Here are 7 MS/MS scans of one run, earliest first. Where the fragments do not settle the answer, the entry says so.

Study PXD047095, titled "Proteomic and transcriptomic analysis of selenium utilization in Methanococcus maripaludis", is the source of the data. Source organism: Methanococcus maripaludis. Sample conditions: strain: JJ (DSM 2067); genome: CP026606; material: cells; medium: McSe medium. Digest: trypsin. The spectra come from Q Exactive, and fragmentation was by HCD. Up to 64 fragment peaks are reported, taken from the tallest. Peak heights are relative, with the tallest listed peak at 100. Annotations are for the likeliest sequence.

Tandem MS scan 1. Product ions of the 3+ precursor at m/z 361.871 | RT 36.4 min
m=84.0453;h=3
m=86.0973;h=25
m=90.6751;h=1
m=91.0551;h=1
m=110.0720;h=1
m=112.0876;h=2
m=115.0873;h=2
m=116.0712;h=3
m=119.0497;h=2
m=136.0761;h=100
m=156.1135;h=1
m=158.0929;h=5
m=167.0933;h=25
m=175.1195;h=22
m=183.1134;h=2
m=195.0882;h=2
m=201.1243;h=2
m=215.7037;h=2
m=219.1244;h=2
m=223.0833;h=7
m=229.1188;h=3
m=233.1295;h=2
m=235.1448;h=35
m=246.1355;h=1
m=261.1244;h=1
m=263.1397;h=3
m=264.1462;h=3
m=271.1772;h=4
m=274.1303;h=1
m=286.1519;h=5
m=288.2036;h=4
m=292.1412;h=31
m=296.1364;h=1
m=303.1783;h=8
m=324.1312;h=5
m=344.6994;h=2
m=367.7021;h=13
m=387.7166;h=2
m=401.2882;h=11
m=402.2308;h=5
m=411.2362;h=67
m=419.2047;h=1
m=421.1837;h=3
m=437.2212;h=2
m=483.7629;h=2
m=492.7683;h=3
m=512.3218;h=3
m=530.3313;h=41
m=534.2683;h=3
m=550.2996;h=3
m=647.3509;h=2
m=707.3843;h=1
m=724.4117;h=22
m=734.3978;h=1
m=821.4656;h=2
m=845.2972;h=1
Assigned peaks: {"84.0453": "imm E-H2O", "86.0973": "imm L/I", "110.0720": "imm H", "112.0876": "imm R-NH3", "136.0761": "imm Y", "158.0929": "y1-NH3", "175.1195": "y1", "233.1295": "internal YP-CO", "235.1448": "a2", "261.1244": "internal YP", "263.1397": "b2", "264.1462": "internal PH[Carbamidomethyl]-CO", "271.1772": "y2-NH3", "288.2036": "y2", "292.1412": "internal PH[Carbamidomethyl]", "296.1364": "internal H[Carbamidomethyl]E-CO", "324.1312": "internal H[Carbamidomethyl]E", "401.2882": "y3", "402.2308": "y6-H2O(2+)", "411.2362": "y6(2+)", "421.1837": "internal PH[Carbamidomethyl]E", "483.7629": "y7-H2O(2+)", "492.7683": "y7(2+)", "512.3218": "y4-H2O", "530.3313": "y4", "534.2683": "internal PH[Carbamidomethyl]EI", "550.2996": "internal H[Carbamidomethyl]EIL", "647.3509": "internal PH[Carbamidomethyl]EIL", "707.3843": "y5-NH3", "724.4117": "y5", "821.4656": "y6"}
Hits: {"VYPH[Carbamidomethyl]EILR": 0.75}

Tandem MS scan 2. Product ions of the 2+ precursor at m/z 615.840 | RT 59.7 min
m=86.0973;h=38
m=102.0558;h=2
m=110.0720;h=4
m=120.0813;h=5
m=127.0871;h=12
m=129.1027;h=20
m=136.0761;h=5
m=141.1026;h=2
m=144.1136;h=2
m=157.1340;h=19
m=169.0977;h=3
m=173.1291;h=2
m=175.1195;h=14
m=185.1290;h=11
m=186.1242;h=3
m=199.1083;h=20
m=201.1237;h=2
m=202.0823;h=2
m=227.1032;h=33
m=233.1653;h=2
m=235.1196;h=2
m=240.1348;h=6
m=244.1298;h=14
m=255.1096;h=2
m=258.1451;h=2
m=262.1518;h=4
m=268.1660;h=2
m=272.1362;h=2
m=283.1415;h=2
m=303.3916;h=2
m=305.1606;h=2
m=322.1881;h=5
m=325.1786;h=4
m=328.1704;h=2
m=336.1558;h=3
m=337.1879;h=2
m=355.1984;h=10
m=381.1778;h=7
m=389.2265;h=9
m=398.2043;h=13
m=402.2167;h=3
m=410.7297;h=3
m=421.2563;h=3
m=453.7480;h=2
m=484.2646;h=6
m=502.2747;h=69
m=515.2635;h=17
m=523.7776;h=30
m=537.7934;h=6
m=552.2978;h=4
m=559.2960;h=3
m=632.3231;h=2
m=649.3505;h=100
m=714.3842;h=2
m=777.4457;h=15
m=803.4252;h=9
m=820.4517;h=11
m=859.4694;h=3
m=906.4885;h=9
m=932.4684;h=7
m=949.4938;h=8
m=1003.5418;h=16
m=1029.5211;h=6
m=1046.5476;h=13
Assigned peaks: {"86.0973": "imm L/I", "102.0558": "imm E", "120.0813": "imm F", "141.1026": "internal AP-CO", "157.1340": "a2", "169.0977": "internal AP", "175.1195": "y1", "185.1290": "b2", "199.1083": "internal PE-CO", "227.1032": "internal PE", "305.1606": "y2-NH3", "322.1881": "y2", "325.1786": "y5(2+)", "328.1704": "internal PMV", "398.2043": "internal PEK[Carbamyl]", "402.2167": "y6-NH3(2+)", "410.7297": "y6(2+)", "421.2563": "y3", "515.2635": "y8-NH3(2+)", "523.7776": "y8(2+)", "552.2978": "y4", "559.2960": "y9(2+)", "632.3231": "y5-NH3", "649.3505": "y5", "803.4252": "y6-NH3", "820.4517": "y6", "932.4684": "y7-NH3", "949.4938": "y7", "1029.5211": "y8-NH3", "1046.5476": "y8"}
Hits: {"IAPEK[Carbamyl]PMVFR": 0.85}
Elemental formula: C56H91N15O14S
Explained intensity: 61%
Bond coverage: 9 of 9
Order not shown by the fragments: none

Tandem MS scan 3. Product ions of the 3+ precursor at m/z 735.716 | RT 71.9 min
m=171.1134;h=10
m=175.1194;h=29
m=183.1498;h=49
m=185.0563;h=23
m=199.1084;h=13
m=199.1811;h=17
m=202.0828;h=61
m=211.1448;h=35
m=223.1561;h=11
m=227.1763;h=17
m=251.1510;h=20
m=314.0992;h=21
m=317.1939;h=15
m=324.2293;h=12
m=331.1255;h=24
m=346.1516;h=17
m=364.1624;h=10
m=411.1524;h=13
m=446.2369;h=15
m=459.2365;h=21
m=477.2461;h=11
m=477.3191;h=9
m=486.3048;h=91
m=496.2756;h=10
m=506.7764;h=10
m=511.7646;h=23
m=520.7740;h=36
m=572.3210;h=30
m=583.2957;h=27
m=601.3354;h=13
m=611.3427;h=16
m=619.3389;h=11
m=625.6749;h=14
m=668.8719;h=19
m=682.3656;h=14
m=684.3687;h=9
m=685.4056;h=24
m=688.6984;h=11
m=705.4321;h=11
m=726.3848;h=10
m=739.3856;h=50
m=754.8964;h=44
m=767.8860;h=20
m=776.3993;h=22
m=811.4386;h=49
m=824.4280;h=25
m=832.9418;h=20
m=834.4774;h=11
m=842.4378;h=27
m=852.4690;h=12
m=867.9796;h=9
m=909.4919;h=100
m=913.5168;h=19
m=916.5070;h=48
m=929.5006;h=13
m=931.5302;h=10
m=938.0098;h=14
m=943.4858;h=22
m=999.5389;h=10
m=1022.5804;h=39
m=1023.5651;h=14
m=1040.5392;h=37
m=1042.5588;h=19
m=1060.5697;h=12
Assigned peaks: -
Hits: no confident match

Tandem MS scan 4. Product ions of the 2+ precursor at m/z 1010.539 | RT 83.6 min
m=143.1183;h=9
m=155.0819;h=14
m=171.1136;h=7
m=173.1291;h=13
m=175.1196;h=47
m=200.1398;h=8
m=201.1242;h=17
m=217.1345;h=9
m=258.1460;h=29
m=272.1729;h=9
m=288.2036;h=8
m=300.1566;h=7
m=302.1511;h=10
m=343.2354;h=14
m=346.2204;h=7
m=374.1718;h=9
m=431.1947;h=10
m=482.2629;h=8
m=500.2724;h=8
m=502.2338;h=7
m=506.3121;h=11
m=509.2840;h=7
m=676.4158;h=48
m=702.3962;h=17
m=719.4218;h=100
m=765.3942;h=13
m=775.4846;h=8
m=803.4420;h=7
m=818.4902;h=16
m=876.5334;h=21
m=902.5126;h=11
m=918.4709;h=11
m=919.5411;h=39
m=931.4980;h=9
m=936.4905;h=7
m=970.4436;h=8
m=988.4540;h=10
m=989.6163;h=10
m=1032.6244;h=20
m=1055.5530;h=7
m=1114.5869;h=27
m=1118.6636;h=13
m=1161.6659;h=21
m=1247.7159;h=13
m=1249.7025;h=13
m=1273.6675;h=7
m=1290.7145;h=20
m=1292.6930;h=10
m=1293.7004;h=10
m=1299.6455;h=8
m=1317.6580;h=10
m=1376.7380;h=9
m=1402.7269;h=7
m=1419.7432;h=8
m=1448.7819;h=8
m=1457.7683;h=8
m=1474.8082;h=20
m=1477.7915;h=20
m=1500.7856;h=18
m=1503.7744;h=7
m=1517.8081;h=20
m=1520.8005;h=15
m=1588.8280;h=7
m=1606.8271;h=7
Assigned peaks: {"143.1183": "internal LG-CO", "171.1136": "internal LG", "173.1291": "a2", "175.1196": "y1", "201.1242": "b2", "258.1460": "b3", "300.1566": "internal GLE", "346.2204": "y2", "482.2629": "b5-H2O", "500.2724": "b5", "509.2840": "y3", "702.3962": "y5-NH3", "719.4218": "y5", "818.4902": "y6", "902.5126": "y7-NH3", "919.5411": "y7", "970.4436": "b9-H2O", "988.4540": "b9", "1032.6244": "y8", "1161.6659": "y9", "1290.7145": "y10", "1402.7269": "y11-NH3", "1419.7432": "y11", "1503.7744": "y12-NH3", "1520.8005": "y12"}
Hits: {"SLGLETEEEITVPIYK[Carbamyl]R": 0.90}
Elemental formula: C89H146N22O31
Explained intensity: 49%
Bond coverage: 13 of 16
Order not shown by the fragments: S1-L2, L4-E5, P13-I14

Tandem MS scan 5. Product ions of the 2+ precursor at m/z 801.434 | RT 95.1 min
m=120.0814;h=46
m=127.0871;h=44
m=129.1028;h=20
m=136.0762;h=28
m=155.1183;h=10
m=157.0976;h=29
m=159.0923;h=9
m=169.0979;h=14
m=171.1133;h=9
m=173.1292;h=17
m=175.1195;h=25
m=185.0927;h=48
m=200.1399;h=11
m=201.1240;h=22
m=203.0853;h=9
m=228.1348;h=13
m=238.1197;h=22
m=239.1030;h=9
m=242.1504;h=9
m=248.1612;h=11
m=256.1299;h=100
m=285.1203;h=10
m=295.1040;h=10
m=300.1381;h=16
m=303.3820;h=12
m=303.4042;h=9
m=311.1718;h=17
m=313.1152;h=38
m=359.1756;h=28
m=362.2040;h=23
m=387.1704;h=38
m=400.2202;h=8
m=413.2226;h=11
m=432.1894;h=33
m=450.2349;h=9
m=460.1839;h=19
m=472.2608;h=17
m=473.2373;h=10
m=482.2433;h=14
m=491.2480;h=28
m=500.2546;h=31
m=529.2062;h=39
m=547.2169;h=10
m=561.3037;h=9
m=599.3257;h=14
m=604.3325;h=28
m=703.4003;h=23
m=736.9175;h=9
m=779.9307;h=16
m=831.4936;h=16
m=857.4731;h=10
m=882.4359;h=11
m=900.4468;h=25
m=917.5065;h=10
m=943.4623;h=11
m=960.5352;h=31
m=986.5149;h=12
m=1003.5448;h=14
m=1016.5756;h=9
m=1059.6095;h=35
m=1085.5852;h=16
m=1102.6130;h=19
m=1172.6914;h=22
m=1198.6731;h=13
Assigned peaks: {"129.1028": "y1-H2O", "157.0976": "a2", "169.0979": "internal PA", "185.0927": "b2", "203.0853": "internal AM", "228.1348": "a3", "238.1197": "b3-H2O", "248.1612": "y2", "256.1299": "b3", "300.1381": "internal PAM", "359.1756": "a4", "362.2040": "y3", "387.1704": "b4", "400.2202": "internal VEK[Carbamyl]", "413.2226": "internal PAML", "450.2349": "b8(2+)", "472.2608": "a5", "473.2373": "y4-H2O", "482.2433": "b5-H2O", "491.2480": "y4", "500.2546": "b5", "599.3257": "b6", "604.3325": "y5", "703.4003": "y6", "857.4731": "y7-NH3", "882.4359": "b8-NH3", "986.5149": "y8-NH3", "1003.5448": "y8", "1085.5852": "y9-NH3", "1102.6130": "y9", "1198.6731": "y10-NH3"}
Hits: {"SPAMLVEK[Carbamyl]VIENTK": 0.90}
Elemental formula: C69H120N18O23S
Explained intensity: 51%
Bond coverage: 10 of 13
Order not shown by the fragments: S1-P2, E7-K8, T13-K14

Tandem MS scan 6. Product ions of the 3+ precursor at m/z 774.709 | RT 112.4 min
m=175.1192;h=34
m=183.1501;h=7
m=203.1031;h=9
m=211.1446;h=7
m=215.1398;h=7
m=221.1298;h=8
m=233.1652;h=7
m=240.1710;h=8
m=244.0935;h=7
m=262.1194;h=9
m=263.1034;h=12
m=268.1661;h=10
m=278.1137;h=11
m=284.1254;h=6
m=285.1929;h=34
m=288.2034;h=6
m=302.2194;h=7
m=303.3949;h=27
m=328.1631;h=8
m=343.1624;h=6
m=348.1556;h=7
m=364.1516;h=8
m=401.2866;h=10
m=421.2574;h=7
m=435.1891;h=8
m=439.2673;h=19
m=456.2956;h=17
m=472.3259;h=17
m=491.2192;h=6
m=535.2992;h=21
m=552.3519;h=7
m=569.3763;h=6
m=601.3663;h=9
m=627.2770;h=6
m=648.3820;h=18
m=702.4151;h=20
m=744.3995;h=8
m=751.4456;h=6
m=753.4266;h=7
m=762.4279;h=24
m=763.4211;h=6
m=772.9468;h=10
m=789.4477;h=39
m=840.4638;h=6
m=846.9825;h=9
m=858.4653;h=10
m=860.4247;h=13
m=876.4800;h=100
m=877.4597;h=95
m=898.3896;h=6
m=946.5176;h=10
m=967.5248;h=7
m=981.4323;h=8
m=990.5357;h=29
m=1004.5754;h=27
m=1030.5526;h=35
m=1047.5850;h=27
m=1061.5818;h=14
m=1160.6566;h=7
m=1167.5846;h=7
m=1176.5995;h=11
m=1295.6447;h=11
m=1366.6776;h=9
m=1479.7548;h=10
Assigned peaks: {"175.1192": "y1", "203.1031": "b2", "343.1624": "internal LN[Deamidated]N", "348.1556": "b3-H2O", "364.1516": "internal TFD", "421.2574": "y3", "435.1891": "internal ATFD", "535.2992": "y4", "627.2770": "b5", "648.3820": "y5", "762.4279": "y6", "860.4247": "y7-NH3", "877.4597": "y7", "898.3896": "b8", "981.4323": "b9-H2O", "990.5357": "y8", "1061.5818": "y9", "1176.5995": "y10"}
Hits: {"TTYNFAEATFDALN[Deamidated]NLNFVR": 0.85, "TTYNFAEATFDALNN[Deamidated]LNFVR": 0.15}
Positional isomers that this scan does not fully resolve.
Elemental formula: C105H152N26O34
Explained intensity: 34%
Bond coverage: 12 of 19
Order not shown by the fragments: Y3-F5, A6-A8, T9-F10, F18-V19

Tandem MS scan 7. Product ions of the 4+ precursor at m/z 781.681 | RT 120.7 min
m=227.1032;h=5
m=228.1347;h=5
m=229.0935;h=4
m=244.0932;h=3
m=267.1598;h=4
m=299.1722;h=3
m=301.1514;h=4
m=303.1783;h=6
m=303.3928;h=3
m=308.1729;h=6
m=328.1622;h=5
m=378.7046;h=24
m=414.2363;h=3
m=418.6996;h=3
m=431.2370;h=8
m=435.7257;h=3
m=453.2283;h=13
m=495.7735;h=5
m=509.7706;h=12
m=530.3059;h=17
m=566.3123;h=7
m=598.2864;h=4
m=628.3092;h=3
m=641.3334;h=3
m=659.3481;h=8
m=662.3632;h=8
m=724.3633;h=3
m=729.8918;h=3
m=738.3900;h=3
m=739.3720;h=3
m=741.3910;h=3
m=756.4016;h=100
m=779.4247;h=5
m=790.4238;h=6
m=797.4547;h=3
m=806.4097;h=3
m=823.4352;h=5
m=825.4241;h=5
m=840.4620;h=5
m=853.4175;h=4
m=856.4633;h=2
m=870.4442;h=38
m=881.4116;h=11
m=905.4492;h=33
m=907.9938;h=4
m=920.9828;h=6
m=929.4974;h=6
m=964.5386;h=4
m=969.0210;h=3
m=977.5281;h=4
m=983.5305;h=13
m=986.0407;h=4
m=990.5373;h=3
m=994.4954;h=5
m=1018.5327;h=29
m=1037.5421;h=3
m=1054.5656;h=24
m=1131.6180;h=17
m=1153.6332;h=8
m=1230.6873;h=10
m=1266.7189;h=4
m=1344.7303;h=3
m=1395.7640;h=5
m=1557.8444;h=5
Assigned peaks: {"227.1032": "internal PE", "228.1347": "internal LN", "229.0935": "internal NN", "244.0932": "internal QD", "299.1722": "internal GLQ", "301.1514": "internal K[Carbamyl]E", "303.1783": "y3", "308.1729": "b3", "328.1622": "internal VNN", "378.7046": "y7(2+)", "414.2363": "internal K[Carbamyl]EL", "431.2370": "y4", "435.7257": "y8(2+)", "453.2283": "b9(2+)", "509.7706": "b10(2+)", "530.3059": "y5", "566.3123": "b11(2+)", "598.2864": "internal PSGLQD", "641.3334": "y6-H2O", "659.3481": "y6", "662.3632": "b7", "729.8918": "b14(2+)", "738.3900": "y7-H2O", "739.3720": "y7-NH3", "756.4016": "y7", "779.4247": "b15(2+)", "790.4238": "b8", "853.4175": "y8-NH3", "856.4633": "b16-NH3(2+)", "870.4442": "y8", "905.4492": "b9", "920.9828": "b17-NH3(2+)", "929.4974": "b17(2+)", "977.5281": "b18-NH3(2+)", "983.5305": "y9", "986.0407": "b18(2+)", "990.5373": "a10", "1018.5327": "b10", "1037.5421": "y10-NH3", "1054.5656": "y10", "1131.6180": "b11", "1153.6332": "y11", "1230.6873": "b12", "1266.7189": "y12", "1344.7303": "b13", "1395.7640": "y13", "1557.8444": "b15"}
Hits: {"GLHPSGLQDILVNNVK[Carbamyl]ELVALNPEVQGAR": 0.90}
Elemental formula: C136H227N41O43
Explained intensity: 87%
Bond coverage: 21 of 28
Order not shown by the fragments: G1-H3, P4-L7, G27-R29